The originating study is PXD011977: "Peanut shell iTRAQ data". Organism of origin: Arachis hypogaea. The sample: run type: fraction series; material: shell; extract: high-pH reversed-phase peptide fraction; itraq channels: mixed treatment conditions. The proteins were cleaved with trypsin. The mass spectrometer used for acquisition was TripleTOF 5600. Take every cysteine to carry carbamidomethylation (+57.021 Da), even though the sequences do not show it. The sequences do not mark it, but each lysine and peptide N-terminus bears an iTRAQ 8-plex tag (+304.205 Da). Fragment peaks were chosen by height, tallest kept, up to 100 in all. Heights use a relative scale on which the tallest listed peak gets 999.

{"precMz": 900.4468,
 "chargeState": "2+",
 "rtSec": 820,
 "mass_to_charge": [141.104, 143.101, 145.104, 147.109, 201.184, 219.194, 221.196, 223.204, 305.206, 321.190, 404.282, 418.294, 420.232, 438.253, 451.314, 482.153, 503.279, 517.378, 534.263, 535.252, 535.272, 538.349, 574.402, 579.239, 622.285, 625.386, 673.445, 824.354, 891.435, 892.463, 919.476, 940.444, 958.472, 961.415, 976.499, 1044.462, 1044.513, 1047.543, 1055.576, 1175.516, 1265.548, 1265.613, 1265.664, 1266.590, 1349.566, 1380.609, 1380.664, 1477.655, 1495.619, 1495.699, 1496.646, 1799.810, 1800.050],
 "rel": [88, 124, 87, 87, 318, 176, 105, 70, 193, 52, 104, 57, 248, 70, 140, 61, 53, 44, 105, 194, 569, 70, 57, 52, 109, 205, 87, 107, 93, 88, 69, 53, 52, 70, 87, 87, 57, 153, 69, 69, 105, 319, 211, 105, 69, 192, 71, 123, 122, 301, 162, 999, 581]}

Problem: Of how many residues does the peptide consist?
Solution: The peptide has 11 residues.

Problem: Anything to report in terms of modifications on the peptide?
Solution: Yes, it has deamidation on N2.

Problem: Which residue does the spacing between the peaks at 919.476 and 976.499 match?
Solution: For a gap of 57.023, the match is glycine (G), with residue mass 57.021.

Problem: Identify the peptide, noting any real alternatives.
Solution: DN[Deamidated]SMAGYMSSK (confident)

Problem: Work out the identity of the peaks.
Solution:
mz,ion
451.314,y1
538.349,y2
625.386,y3
919.476,y5
976.499,y6
1047.543,y7
1265.613,y9
1380.664,y10
420.232,b1
535.272,b2
1044.462,b7
1175.516,b8
1349.566,b10
891.435,precursor-H2O++